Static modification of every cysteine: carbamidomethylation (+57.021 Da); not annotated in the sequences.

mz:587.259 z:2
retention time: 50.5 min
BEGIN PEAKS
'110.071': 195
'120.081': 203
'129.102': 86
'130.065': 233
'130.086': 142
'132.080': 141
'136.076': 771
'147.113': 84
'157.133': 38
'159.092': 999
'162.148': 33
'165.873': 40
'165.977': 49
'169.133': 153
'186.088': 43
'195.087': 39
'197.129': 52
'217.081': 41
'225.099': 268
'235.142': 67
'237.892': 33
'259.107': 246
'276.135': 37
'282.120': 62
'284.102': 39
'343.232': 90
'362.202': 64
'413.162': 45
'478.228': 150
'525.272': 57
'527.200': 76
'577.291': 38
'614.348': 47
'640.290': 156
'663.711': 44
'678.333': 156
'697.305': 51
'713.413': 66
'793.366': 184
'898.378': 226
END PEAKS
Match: SHGMNLGSNWA (prob. 99%)
Mods: none; Bond coverage: 7 of 10; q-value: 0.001; Termini: one end was not made by the enzyme; Residues whose order the peaks leave open: S1-H2, S8-N9, W10-A11
Peak labels: 110.071 (immonium H); 159.092 (immonium W); 225.099 (b2); 276.135 (y2); 282.120 (b3); 413.162 (b4); 527.200 (b5); 640.290 (b6); 697.305 (b7); 898.378 (b9)

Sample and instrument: organism=Bacillus amyloliquefaciens. Experimental condition: strain: Ba168 (CGMCC 6462); material: culture supernatant proteins; medium: inorganic nitrogen medium (glucose, ammonium sulfate); time: 72 h; extract: ammonium sulfate precipitate, tryptic digest. Cleaved with trypsin. Acquisition instrument: Q Exactive.